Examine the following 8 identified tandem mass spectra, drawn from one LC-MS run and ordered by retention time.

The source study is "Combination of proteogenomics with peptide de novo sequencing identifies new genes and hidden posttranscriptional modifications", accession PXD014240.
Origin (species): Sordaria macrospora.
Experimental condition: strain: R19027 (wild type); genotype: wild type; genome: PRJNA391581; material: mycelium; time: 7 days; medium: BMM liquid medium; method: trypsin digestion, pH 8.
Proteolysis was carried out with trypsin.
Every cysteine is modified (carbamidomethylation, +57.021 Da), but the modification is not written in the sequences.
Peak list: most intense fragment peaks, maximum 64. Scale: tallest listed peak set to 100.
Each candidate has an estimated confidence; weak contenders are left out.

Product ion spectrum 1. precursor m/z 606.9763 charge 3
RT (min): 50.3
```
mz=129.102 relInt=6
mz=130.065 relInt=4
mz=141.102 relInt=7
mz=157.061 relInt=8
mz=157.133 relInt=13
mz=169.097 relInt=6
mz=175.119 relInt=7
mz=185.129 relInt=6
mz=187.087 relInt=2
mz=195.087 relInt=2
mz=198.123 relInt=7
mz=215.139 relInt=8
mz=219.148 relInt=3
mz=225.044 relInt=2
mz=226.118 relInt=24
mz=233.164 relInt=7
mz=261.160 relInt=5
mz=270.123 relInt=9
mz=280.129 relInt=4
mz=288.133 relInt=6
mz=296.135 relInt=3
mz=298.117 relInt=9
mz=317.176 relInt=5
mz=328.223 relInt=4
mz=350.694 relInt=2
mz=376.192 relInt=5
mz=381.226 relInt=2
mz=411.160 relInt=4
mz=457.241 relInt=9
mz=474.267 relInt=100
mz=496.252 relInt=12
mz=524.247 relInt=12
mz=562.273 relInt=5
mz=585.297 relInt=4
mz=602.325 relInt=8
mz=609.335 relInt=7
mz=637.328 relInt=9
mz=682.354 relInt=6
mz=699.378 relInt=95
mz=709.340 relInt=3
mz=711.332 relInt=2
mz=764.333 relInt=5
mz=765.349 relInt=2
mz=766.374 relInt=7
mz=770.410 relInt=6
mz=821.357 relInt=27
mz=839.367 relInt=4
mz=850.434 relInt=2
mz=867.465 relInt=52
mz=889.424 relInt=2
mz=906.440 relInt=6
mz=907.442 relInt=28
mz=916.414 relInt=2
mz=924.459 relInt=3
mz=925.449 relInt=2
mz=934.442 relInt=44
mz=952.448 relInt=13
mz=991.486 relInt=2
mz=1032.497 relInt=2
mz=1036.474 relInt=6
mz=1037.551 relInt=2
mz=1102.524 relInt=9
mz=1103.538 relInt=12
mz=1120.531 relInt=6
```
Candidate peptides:
- EWLDTHGIPAPQPTTR (confidence 90%)
Mods: none
Monoisotopic mass: 1817.9060 Da
Share of listed intensity explained: 68%
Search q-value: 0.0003
Source protein: MSC1 protein (SMACR_07332, A0A8S8ZCX6)
Location: 194-209
Order not fixed by the main ion series: E1-G7, P13-T15
Assignments: 141.102 is internal PA-CO | 169.097 is internal PA | 175.119 is y1 | 195.087 is internal HG | 198.123 is internal PQ-CO | 226.118 is internal PQ | 288.133 is a2 | 296.135 is internal THG | 298.117 is b2-H2O | 411.160 is internal DTHG | 457.241 is y4-NH3 | 474.267 is y4 | 585.297 is y5-NH3 | 602.325 is y5 | 682.354 is y6-NH3 | 699.378 is y6 | 764.333 is b6-H2O | 770.410 is y7 | 821.357 is b7-H2O | 839.367 is b7 | 850.434 is y8-NH3 | 867.465 is y8 | 924.459 is a8 | 934.442 is b8-H2O | 952.448 is b8 | 1102.524 is b10-H2O | 1120.531 is b10
Looks chimeric with: AIELNDKEPTFWSNR, charge 3, m/z 607.30; its peaks: 185.129 is b2 | 376.192 is y3 | 562.273 is y4 | 709.340 is y5 | 907.442 is y7

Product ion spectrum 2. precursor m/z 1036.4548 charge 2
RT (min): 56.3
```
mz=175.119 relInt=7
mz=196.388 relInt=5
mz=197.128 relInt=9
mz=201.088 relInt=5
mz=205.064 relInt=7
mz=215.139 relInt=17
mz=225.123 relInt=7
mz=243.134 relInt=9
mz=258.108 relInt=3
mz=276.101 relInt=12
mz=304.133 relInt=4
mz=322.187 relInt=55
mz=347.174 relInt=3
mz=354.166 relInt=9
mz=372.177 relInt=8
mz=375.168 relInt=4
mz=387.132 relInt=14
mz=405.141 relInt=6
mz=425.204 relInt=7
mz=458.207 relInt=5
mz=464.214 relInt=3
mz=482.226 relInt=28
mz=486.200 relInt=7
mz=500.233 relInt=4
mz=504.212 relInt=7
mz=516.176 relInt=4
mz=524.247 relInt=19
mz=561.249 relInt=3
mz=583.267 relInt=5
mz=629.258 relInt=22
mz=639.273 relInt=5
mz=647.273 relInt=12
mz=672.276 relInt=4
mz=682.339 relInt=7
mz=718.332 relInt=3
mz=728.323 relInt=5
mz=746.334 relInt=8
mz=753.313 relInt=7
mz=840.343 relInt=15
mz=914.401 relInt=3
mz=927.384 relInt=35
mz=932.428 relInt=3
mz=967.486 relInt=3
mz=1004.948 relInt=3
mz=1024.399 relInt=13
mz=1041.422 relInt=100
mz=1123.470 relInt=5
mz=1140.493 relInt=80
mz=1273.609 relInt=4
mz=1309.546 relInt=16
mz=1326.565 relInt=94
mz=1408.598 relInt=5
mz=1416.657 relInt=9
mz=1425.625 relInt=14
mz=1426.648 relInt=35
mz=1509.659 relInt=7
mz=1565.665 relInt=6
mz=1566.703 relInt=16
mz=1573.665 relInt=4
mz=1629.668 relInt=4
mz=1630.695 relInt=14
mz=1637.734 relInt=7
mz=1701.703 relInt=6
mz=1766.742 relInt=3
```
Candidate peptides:
- EIEAGM[Oxidation]VWVNSSNDSDFR (confidence 99%)
Mods: oxidation on M6
Monoisotopic mass: 2070.8953 Da
Share of listed intensity explained: 78%
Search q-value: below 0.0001
Source protein: aldehyde dehydrogenase (NAD(+)) (SMACR_06449, A0A8S8ZH80)
Location: 493-510
Order not fixed by the main ion series: E1-I2, S15-D16
Assignments: 175.119 is y1 | 201.088 is internal EA | 205.064 is internal GM[Oxidation] | 215.139 is a2 | 225.123 is b2-H2O | 243.134 is b2 | 258.108 is internal EAG | 276.101 is internal AGM[Oxidation] | 304.133 is internal GM[Oxidation]V | 322.187 is y2 | 354.166 is b3-H2O | 372.177 is b3 | 375.168 is internal AGM[Oxidation]V | 405.141 is internal EAGM[Oxidation] | 425.204 is b4-H2O | 482.226 is b5-H2O | 500.233 is b5 | 524.247 is y4 | 629.258 is b6-H2O | 639.273 is y5 | 647.273 is b6 | 682.339 is b7-CH4SO | 728.323 is b7-H2O | 746.334 is b7 | 753.313 is y6 | 840.343 is y7 | 914.401 is b8-H2O | 927.384 is y8 | 932.428 is b8 | 967.486 is b9-CH4SO | 1024.399 is y9-NH3 | 1041.422 is y9 | 1123.470 is y10-NH3 | 1140.493 is y10 | 1309.546 is y11-NH3 | 1326.565 is y11 | 1408.598 is y12-NH3 | 1425.625 is y12 | 1629.668 is y14

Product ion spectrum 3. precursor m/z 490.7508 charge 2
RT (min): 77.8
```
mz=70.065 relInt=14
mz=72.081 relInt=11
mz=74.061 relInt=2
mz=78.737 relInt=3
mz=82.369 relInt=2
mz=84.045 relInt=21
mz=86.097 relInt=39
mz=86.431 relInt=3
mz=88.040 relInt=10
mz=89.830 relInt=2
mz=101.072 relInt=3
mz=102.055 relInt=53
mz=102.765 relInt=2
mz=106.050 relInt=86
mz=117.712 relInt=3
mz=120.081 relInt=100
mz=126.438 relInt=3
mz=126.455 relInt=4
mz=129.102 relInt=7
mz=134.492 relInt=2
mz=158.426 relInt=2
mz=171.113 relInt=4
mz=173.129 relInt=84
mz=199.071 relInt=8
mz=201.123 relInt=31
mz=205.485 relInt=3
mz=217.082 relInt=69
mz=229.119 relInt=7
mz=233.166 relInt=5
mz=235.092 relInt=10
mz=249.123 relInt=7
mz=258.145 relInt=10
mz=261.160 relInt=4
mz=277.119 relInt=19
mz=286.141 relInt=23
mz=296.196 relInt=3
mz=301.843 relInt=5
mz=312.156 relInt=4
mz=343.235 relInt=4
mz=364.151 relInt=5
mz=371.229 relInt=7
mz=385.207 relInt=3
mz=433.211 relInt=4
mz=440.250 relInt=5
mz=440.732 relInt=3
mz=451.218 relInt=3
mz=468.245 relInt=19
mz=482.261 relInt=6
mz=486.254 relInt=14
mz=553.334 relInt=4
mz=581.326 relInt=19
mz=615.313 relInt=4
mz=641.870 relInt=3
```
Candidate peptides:
- TVGIDLFES (confidence 99%)
Mods: none
Monoisotopic mass: 979.4862 Da
Share of listed intensity explained: 86%
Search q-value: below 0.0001
Source protein: Queuine tRNA-ribosyltransferase catalytic subunit 1 (SMACR_07372, A0A8S8ZNP6)
Location: 407-415
Order not fixed by the main ion series: T1-V2, L6-F7
Assignments: 72.081 is imm. V | 74.061 is a1 | 84.045 is imm. E-H2O | 86.097 is imm. L/I | 88.040 is y1-H2O | 102.055 is imm. E | 106.050 is y1 | 120.081 is imm. F | 171.113 is internal GI | 173.129 is a2 | 201.123 is b2 | 217.082 is y2-H2O | 229.119 is internal ID | 233.166 is internal LF-CO | 235.092 is y2 | 249.123 is internal FE-CO | 258.145 is b3 | 261.160 is internal LF | 277.119 is internal FE | 286.141 is internal GID | 343.235 is a4 | 364.151 is y3-H2O | 371.229 is b4 | 385.207 is internal VGID | 468.245 is b5-H2O | 486.254 is b5 | 581.326 is b6-H2O

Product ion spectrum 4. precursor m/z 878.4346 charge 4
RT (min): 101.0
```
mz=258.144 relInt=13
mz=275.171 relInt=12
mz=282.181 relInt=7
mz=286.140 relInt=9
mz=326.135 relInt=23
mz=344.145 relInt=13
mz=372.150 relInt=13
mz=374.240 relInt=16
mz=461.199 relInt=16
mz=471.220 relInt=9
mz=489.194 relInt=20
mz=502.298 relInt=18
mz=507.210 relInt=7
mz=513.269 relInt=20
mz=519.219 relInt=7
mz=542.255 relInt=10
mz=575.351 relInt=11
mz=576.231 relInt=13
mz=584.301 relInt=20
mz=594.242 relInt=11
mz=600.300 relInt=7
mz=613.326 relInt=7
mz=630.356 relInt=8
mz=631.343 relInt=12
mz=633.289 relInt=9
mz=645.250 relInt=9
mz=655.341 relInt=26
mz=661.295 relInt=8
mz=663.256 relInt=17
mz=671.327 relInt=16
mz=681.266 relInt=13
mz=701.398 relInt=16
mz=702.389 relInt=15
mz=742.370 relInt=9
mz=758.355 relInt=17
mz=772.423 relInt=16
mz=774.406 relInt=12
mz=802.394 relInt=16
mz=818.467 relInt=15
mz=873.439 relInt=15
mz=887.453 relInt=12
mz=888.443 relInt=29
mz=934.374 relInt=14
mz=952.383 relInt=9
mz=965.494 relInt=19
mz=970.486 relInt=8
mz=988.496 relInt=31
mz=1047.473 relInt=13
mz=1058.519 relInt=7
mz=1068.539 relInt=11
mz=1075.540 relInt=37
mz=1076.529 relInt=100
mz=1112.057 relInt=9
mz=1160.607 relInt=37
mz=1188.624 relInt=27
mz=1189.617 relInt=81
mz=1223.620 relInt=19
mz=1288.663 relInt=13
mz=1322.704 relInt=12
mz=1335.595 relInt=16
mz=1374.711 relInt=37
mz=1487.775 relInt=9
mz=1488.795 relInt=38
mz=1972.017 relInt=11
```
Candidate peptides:
- EVDYSSPSSLQAAFAGQDAVISVISTDAAQQVQK (confidence 99%)
Mods: none
Monoisotopic mass: 3509.7162 Da
Share of listed intensity explained: 46%
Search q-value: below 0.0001
Source protein: NmrA-like domain-containing protein (SMACR_07474, A0A8S8ZJ84)
Location: 56-89
Order not fixed by the main ion series: E1-D3, P7-S9, Q11-A13, F14-I21, S22-V23, Q33-K34
Assignments: 258.144 is y2-NH3 | 275.171 is y2 | 286.140 is internal DAV | 326.135 is b3-H2O | 344.145 is b3 | 372.150 is internal AGQD | 374.240 is y3 | 489.194 is b4-H2O | 502.298 is y4 | 507.210 is b4 | 513.269 is internal PSSLQ | 576.231 is b5-H2O | 584.301 is internal PSSLQA | 594.242 is b5 | 613.326 is y5-NH3 | 630.356 is y5 | 663.256 is b6-H2O | 681.266 is b6 | 701.398 is y6 | 772.423 is y7 | 887.453 is y8 | 934.374 is b9-H2O | 952.383 is b9 | 970.486 is y9-H2O | 988.496 is y9 | 1047.473 is b10-H2O | 1058.519 is y10-NH3 | 1075.540 is y10 | 1188.624 is y11 | 1223.620 is y24++ | 1335.595 is b13 | 1374.711 is y13

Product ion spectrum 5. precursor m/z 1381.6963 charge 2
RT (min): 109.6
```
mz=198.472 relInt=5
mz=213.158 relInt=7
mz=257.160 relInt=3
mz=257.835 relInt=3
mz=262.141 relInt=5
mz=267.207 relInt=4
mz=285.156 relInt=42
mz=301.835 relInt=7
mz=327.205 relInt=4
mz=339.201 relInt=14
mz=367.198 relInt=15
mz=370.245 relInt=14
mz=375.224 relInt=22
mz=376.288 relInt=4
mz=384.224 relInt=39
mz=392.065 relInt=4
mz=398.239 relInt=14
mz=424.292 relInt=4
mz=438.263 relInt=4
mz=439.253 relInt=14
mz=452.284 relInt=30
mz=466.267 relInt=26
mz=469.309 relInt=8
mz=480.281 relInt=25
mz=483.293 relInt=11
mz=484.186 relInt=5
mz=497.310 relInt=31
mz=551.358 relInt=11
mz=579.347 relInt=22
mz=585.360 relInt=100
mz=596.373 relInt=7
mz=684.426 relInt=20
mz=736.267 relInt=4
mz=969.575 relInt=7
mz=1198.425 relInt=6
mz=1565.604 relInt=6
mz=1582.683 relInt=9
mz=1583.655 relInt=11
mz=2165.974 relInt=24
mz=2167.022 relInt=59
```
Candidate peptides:
- IGNLVVPNSNYCAFEDWVVPILDK (confidence 90%)
Mods: only the fixed ones
Monoisotopic mass: 2761.3785 Da
Share of listed intensity explained: 67%
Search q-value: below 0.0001
Source protein: Deoxyhypusine synthase (SMACR_04154, A0A8S8ZKH6)
Location: 151-174
Order not fixed by the main ion series: I1-N3, P7-D16, W17-V18, P20-I21, D23-K24
Assignments: 213.158 is internal LV | 257.160 is a3 | 262.141 is y2 | 285.156 is b3 | 370.245 is a4 | 375.224 is y3 | 384.224 is internal GNLV | 398.239 is b4 | 439.253 is internal PILD | 480.281 is b5-NH3 | 497.310 is b5 | 579.347 is b6-NH3 | 585.360 is y5 | 596.373 is b6 | 684.426 is y6 | 736.267 is internal PNSNYC | 969.575 is y8 | 2167.022 is y18

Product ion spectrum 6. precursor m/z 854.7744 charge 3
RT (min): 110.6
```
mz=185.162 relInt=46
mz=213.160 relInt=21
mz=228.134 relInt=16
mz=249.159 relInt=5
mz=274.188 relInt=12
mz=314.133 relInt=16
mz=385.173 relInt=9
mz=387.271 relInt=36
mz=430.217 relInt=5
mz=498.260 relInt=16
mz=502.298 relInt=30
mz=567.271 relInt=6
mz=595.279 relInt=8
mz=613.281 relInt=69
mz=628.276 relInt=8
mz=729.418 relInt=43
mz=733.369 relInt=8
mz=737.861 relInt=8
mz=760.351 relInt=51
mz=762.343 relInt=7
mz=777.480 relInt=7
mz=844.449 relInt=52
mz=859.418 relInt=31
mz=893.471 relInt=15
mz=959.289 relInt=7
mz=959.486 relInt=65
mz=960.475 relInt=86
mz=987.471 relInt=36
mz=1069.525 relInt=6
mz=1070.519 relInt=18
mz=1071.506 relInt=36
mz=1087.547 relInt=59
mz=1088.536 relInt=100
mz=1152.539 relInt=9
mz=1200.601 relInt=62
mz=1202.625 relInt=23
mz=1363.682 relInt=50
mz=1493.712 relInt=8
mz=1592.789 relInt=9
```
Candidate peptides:
- VIPESALDFVQYLQDDNIDLVR (confidence 90%)
Mods: none
Monoisotopic mass: 2561.3013 Da
Share of listed intensity explained: 56%
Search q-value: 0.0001
Source protein: Transcription initiation factor TFIID subunit 2 (SMACR_04947, A0A8S9A561)
Location: 1028-1049
Order not fixed by the main ion series: V1-I2, P3-Q11, N17-I18, V21-R22
Assignments: 185.162 is a2 | 213.160 is b2 | 228.134 is internal VQ | 274.188 is y2 | 314.133 is internal PES | 385.173 is internal PESA | 387.271 is y3 | 502.298 is y4 | 613.281 is internal PESALD | 729.418 is y6 | 737.861 is y12-NH3++ | 844.449 is y7 | 959.486 is y8 | 1069.525 is y9-H2O | 1070.519 is y9-NH3 | 1087.547 is y9 | 1200.601 is y10 | 1363.682 is y11

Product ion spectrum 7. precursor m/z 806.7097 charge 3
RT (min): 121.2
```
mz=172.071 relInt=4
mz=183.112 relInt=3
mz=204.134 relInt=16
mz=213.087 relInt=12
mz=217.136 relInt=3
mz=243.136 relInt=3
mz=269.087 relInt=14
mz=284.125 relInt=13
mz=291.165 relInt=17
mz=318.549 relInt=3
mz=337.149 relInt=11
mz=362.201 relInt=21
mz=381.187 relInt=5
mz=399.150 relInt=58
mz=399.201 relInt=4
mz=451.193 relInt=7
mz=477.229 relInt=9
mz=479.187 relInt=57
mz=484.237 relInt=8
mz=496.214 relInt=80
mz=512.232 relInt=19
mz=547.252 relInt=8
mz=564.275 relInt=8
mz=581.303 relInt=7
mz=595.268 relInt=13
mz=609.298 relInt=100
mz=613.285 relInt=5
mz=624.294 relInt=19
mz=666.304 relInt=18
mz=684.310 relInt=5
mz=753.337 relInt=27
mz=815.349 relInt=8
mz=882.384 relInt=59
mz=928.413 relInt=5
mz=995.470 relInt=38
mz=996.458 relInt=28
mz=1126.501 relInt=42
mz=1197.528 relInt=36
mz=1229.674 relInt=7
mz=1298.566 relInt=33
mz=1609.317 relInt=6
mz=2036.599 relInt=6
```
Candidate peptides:
- [Gln->pyro-Glu]-QVGNNIPDADITAMIEEFDASGK (confidence 99%)
Mods: cyclisation to pyroglutamate on the N-terminus
Monoisotopic mass: 2417.1057 Da
Share of listed intensity explained: 76%
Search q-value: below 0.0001
Source protein: Calmodulin (SMACR_00692, A0A8S8ZWS0)
Location: 140-162
Order not fixed by the main ion series: Q1-N5, P7-T12, G22-K23
Assignments: 172.071 is internal GN | 183.112 is a2 | 204.134 is y2 | 213.087 is internal PD | 284.125 is internal PDA | 291.165 is y3 | 362.201 is y4 | 399.150 is internal PDAD | 477.229 is y5 | 479.187 is b5-NH3 | 496.214 is b5 | 512.232 is internal PDADI | 581.303 is a6 | 609.298 is b6 | 613.285 is internal PDADIT | 624.294 is y6 | 753.337 is y7 | 882.384 is y8 | 995.470 is y9 | 1126.501 is y10 | 1197.528 is y11

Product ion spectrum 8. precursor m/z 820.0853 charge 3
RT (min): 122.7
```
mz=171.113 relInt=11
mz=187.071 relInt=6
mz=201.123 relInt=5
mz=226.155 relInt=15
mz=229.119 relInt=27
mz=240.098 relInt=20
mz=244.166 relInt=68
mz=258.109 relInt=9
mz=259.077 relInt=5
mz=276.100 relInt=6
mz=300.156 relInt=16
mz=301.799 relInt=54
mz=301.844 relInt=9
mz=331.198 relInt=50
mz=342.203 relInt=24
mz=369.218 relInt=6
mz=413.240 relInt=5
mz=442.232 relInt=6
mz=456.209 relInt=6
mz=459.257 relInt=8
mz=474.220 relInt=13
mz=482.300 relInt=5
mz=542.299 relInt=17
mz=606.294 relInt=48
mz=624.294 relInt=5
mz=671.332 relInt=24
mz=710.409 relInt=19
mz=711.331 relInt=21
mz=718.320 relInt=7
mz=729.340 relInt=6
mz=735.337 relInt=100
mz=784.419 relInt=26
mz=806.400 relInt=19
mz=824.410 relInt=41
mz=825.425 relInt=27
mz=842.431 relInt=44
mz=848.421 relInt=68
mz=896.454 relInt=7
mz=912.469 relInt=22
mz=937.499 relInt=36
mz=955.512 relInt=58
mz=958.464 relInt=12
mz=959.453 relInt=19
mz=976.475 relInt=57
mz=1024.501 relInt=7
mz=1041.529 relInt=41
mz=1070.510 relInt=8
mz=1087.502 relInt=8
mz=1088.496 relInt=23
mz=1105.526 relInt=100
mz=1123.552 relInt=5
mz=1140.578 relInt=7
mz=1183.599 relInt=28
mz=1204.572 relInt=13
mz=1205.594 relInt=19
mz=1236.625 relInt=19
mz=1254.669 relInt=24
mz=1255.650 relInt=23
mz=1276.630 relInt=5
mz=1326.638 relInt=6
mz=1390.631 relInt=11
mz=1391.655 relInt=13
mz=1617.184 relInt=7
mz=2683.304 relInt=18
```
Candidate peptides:
- LGTDSPASILLDAVEQLEM[Oxidation]QSPK (confidence 99%)
Mods: oxidation on M19
Monoisotopic mass: 2457.2309 Da
Share of listed intensity explained: 76%
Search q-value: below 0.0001
Source protein: Probable vacuolar protein sorting-associated protein 16 homolog (SMACR_00085, A0A8S8ZK09)
Location: 334-356
Order not fixed by the main ion series: L1-G2, T3-S5, P6-S8, D12-A13, P22-K23
Assignments: 171.113 is b2 | 187.071 is internal DA | 201.123 is internal SI | 226.155 is y2-H2O | 229.119 is internal LD | 240.098 is internal EQ-H2O | 244.166 is y2 | 258.109 is internal EQ | 276.100 is internal M[Oxidation]Q | 300.156 is internal LDA | 331.198 is y3 | 342.203 is internal LLD | 413.240 is internal LLDA | 442.232 is y4-NH3 | 456.209 is b5-H2O | 459.257 is y4 | 474.220 is b5 | 482.300 is internal PASIL | 606.294 is y5 | 624.294 is b7-H2O | 671.332 is y6-CH4SO | 711.331 is b8-H2O | 718.320 is y6-NH3 | 729.340 is b8 | 735.337 is y6 | 784.419 is y7-CH4SO | 824.410 is b9-H2O | 842.431 is b9 | 848.421 is y7 | 937.499 is b10-H2O | 955.512 is b10 | 958.464 is y8-H2O | 959.453 is y8-NH3 | 976.475 is y8 | 1041.529 is y9-CH4SO | 1087.502 is y9-H2O | 1088.496 is y9-NH3 | 1105.526 is y9 | 1204.572 is y10 | 1254.669 is b13 | 1390.631 is y12